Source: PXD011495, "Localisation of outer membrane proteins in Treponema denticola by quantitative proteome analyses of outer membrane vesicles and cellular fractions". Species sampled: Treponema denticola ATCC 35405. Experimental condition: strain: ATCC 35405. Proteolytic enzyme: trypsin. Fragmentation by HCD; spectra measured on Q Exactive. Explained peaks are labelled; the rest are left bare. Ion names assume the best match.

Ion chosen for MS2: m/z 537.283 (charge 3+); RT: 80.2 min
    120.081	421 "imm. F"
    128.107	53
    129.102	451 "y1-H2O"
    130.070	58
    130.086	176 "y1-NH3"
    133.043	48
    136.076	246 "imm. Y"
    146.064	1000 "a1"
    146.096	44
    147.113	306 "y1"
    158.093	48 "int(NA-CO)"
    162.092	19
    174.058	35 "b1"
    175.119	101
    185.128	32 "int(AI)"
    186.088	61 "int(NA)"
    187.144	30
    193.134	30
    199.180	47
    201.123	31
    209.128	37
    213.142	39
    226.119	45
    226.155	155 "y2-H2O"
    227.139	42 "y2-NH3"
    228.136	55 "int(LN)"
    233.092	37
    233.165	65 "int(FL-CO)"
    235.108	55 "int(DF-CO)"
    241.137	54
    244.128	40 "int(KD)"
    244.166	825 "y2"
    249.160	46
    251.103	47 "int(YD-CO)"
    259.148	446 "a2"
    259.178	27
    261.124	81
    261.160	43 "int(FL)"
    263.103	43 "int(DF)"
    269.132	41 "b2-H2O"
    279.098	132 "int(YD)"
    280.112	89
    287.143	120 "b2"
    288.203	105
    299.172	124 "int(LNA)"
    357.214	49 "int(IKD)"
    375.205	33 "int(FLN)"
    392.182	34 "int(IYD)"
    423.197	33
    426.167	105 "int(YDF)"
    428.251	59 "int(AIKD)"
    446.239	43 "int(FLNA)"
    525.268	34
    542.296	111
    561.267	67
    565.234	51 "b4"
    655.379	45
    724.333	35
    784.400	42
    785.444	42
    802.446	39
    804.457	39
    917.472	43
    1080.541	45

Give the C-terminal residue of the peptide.
K, lysine.

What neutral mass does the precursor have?
Applying (m/z − 1.00728) × 3 yields 1608.827 Da.

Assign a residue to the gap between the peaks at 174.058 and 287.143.
It works out to 113.085, which fits leucine or isoleucine (L/I) (residue mass 113.084).

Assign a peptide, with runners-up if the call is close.
- [Delta:H(2)C(2)]-M[Oxidation]IYDFLNAIKDPK: 90%

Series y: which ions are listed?
y1 and y2.

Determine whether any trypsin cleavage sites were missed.
Cleavage did not occur after K10; the total is 1.

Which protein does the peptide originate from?
Arginine deiminase (arcA, Q73QJ2), residues 104 to 116.

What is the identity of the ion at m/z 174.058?
That's b1 at m/z 174.058, in other words the first residue (M), charge 1+.